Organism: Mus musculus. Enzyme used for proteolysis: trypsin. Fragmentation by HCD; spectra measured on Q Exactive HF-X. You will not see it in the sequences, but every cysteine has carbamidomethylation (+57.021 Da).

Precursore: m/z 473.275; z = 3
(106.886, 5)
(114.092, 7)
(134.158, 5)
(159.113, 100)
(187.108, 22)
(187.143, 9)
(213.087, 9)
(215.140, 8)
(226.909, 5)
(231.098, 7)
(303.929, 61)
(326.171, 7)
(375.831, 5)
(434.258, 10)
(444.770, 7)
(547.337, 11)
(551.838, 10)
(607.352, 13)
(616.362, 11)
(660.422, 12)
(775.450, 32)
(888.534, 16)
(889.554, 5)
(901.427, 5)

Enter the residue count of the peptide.
The peptide is 12 residues long.

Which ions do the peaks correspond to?
a2 (159.113), b2 (187.108), int(TL-28) (187.143), int(ET-18) (213.087), int(TL) (215.140), int(ET) (231.098), y3 (434.258), y7^2 (444.770), y4 (547.337), y9^2 (551.838), y10-18^2 (607.352), y10^2 (616.362), y5 (660.422), y6 (775.450), y7 (888.534)

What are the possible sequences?
SVETLLDLIMKR (very high)

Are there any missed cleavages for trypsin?
1 missed, following K11.

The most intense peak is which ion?
That's a2 at m/z 159.113, in other words the first 2 residues (SV), charge 1+, minus CO.